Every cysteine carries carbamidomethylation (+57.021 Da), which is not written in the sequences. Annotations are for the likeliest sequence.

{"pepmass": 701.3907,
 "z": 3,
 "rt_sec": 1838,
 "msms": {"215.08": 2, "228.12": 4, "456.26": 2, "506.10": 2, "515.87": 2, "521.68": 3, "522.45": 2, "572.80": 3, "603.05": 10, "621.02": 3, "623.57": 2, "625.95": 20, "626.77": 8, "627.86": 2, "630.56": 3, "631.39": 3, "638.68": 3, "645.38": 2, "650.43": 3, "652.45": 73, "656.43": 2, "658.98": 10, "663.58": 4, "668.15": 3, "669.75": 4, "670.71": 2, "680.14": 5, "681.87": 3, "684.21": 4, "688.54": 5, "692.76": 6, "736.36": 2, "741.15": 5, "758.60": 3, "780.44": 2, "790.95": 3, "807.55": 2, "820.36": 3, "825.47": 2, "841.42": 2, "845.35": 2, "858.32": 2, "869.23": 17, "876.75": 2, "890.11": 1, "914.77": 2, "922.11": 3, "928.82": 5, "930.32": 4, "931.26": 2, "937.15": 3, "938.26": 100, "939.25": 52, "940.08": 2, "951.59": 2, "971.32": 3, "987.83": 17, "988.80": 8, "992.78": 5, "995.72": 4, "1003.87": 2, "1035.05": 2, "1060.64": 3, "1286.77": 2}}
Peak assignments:
b2: 228.12
y17+++: 625.95
y18+++: 658.98
y6: 688.54
b14++: 758.60
y17++: 938.26
y18++: 987.83
y10: 1060.64
y12: 1286.77
Suggested sequence: KVPEFQSLIGEDATAQLKK (99%)
PTMs: none | Calculated monoisotopic mass: 2101.1419 Da | Mass error: +4.0 ppm | Intensity explained: 35% | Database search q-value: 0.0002 | Protein: Mannose-6-phosphate isomerase (Mpi, Q68FX1) | Location: 163-181 | Measured neutral mass: 2101.150 Da

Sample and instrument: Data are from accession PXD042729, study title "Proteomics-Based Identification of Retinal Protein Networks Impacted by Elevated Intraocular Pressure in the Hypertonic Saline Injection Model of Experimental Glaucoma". Source organism: Rattus norvegicus. Sample conditions: strain: Brown Norway; material: retina. The protease here was trypsin. Instrument of acquisition: LTQ Orbitrap Velos. The fragment scans are low resolution (about ±0.5 m/z).